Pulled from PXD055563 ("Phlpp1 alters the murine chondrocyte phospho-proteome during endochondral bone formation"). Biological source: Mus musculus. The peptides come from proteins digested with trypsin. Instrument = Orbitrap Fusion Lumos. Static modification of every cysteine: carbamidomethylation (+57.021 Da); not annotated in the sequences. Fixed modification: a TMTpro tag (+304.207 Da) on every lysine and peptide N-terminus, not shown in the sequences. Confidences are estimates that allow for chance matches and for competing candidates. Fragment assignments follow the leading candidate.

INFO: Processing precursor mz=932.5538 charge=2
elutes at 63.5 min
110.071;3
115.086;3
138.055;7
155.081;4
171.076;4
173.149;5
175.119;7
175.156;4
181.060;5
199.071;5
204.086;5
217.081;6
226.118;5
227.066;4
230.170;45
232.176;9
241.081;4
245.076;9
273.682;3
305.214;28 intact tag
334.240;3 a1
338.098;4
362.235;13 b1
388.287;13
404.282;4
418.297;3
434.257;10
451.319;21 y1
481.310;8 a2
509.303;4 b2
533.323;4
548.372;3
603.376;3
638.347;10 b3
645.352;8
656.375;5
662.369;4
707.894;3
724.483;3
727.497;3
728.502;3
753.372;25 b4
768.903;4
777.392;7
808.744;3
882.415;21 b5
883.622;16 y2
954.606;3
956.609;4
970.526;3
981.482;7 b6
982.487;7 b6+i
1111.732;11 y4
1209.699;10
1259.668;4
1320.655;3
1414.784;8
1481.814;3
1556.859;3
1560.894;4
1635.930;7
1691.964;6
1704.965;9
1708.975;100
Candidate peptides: {"GFEDEVKK": "confident"}
Mods: only the fixed ones | Elemental formula: C66[13C]21H141N13[15N]6O24 | Monoisotopic mass: 1863.0923 Da | Precursor mass error: +0.4 ppm | Intensity explained: 31% | Cleavages seen: 7 of 7 | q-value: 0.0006 | Protein match: eIF5-mimic protein 2 (Bzw1, Q9CQC6) | Organism: Mus musculus | Observed mass: 1863.093 Da